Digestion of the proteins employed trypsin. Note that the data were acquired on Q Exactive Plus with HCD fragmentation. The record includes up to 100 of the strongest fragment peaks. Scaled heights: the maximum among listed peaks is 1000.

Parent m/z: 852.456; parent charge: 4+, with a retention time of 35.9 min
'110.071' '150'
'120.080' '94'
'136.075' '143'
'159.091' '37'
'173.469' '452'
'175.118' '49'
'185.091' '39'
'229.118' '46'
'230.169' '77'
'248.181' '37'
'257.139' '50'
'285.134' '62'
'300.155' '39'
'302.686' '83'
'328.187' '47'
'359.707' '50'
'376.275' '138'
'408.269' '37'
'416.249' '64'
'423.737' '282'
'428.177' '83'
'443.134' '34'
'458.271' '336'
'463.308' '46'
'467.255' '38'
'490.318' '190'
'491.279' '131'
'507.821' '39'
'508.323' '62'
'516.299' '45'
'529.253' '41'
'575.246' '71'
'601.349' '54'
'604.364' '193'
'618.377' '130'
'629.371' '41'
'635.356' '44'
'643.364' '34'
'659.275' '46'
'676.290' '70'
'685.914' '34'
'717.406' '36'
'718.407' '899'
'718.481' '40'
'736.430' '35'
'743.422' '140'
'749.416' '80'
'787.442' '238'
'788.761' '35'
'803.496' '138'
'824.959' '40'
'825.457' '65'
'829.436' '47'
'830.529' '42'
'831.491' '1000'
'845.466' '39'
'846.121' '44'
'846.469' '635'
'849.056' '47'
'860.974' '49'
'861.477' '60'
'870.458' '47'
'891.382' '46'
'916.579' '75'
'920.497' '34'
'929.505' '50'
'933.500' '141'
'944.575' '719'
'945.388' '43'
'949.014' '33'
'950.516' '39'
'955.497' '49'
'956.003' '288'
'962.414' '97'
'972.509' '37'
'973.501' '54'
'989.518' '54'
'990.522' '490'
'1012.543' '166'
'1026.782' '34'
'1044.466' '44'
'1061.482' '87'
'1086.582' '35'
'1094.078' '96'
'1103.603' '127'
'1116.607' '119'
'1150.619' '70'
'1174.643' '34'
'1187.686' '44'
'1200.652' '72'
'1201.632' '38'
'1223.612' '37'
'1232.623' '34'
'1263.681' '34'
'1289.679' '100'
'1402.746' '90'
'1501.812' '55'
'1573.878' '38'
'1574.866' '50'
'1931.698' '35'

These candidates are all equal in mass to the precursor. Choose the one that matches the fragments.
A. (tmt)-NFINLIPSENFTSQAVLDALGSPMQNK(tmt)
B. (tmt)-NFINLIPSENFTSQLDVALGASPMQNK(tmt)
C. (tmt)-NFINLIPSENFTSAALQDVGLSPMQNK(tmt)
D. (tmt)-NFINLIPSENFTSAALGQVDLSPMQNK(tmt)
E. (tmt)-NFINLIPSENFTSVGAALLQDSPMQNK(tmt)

A - (tmt)-NFINLIPSENFTSQAVLDALGSPMQNK(tmt). The b and y ions that match come to 19 for A, 14 for B, 14 for C, 13 for D and 15 for E.

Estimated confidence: 0.99
Ion assignments: F immonium at 120.080; internal PS at 185.091; internal LD at 229.118; intact tag at 230.169; internal LDA at 300.155; internal VLD at 328.187; y1 at 376.275; y5^2 at 423.737; internal PSEN at 428.177; y6^2 at 467.255; y2 at 490.318; b2 at 491.279; internal PSENF at 575.246; y3-NH3 at 601.349; b3 at 604.364; y3 at 618.377; internal PSENFT at 676.290; b4 at 718.407; y4 at 749.416; a5 at 803.496; y5-NH3 at 829.436; b5 at 831.491; y5 at 846.469; a6 at 916.579; y6 at 933.500; b6 at 944.575; y7-H2O at 972.509; y7-NH3 at 973.501; y7 at 990.522; y8-NH3 at 1086.582; y8 at 1103.603; y9 at 1174.643; y21-NH3^2 at 1223.612; y10 at 1289.679; y11 at 1402.746; y12 at 1501.812